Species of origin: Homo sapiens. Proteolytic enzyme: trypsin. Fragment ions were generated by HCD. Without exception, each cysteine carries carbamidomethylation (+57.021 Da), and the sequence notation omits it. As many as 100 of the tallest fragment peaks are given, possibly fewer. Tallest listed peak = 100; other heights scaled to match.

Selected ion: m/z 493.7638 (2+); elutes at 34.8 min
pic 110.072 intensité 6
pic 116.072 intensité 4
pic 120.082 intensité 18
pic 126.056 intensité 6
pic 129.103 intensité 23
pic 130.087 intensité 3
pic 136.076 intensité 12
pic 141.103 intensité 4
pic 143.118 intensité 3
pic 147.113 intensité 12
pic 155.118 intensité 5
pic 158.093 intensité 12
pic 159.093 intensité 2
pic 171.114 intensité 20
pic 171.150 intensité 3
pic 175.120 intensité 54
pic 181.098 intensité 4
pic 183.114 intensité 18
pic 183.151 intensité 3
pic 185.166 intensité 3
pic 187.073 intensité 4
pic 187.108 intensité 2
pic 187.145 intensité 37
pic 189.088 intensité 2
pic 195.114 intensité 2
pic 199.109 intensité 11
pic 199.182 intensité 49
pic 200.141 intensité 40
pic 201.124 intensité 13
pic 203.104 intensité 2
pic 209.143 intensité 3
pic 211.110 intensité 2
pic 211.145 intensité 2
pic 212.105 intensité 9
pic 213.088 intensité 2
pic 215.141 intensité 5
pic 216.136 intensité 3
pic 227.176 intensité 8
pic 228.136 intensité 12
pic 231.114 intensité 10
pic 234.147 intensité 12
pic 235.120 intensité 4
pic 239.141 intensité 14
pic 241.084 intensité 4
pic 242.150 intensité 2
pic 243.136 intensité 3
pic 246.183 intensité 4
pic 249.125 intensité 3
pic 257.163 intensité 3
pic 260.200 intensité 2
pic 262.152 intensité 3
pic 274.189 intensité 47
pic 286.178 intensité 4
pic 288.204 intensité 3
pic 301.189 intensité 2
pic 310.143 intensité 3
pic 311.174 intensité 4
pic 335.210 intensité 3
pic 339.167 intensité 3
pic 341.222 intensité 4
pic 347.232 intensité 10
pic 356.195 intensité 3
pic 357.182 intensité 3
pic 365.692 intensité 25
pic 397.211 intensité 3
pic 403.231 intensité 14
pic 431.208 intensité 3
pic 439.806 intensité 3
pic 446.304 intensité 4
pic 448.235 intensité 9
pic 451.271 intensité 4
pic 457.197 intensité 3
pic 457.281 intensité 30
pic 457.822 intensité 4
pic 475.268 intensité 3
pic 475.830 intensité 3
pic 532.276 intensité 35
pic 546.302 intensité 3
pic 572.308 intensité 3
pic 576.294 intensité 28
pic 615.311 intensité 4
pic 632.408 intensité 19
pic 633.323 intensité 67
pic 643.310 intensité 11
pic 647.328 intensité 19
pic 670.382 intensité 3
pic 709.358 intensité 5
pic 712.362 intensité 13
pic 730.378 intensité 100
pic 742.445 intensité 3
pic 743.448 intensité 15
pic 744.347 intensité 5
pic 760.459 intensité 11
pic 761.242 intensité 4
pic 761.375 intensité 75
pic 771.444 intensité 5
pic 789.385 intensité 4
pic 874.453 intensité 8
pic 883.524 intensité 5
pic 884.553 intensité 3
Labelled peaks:
mz,ion
730.378,y6
633.323,y5
175.120,y1
274.189,y2
532.276,y4
365.692,y6 2+
239.141,b2-H2O
403.231,y3
712.362,y6-H2O
158.093,y1-NH3
615.311,y5-H2O
116.072,a1
257.163,y2-NH3
457.197,int(PTEE)
357.182,y6-NH3 2+
Shortlist: {"(ac)-TLPTEEVR": 0.99}
Molecular formula: C42H71N11O16 | Theoretical neutral mass: 985.5080 Da | Intensity explained: 35% | From protein: GATOR1 complex protein DEPDC5 (DEPDC5, O75140) | Species: Homo sapiens | Neutral mass: 985.513 Da | Residues whose order the peaks leave open: T1-L2